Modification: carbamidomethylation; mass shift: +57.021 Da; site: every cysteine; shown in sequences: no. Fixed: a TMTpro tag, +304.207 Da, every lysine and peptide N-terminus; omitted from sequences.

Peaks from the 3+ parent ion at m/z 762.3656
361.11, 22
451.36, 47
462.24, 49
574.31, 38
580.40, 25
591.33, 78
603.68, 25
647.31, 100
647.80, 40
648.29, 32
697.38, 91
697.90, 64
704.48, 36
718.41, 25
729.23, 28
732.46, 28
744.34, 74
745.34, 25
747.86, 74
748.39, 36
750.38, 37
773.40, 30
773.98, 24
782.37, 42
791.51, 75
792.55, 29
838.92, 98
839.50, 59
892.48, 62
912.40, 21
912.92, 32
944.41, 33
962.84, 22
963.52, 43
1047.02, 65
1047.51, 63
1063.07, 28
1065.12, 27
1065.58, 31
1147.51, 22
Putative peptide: DPEGAEDEFVTSIETWR
Assignment confidence: 99%
Modifications: only the fixed ones
Precursor error: -3.1 ppm
Cleavages seen: 8 of 16
Protein match: (Lyso)-N-acylphosphatidylethanolamine lipase (ABHD4, Q8TB40)
Protein positions: 116-132
Order not shown by the fragments: D1-E8, W16-R17
Marked peaks:
361.11,y2
462.24,y3
574.31,b8++
591.33,y4
647.80,b9++
697.38,b10++
704.48,y5
747.86,b11++
782.37,b12-H2O++
791.51,y6 or b12++
838.92,b13-H2O++
892.48,y7
912.92,b14++
962.84,b15++
1047.02,b16-H2O++
1147.51,b8

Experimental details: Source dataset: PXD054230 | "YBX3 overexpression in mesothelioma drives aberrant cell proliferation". The sample material stems from Homo sapiens. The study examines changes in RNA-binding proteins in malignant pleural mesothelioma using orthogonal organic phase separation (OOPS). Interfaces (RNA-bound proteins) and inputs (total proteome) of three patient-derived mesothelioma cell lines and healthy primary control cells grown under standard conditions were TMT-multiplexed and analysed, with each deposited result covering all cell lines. Experimental condition: material: cultured cells; mixed conditions: mesothelioma patient-derived cell lines 7T, 8T, 13T and healthy primary control cells. enzyme=trypsin. MS instrument: Orbitrap Fusion Lumos | fragmentation: CID. Low-resolution MS/MS; allow 0.5 m/z on fragment masses.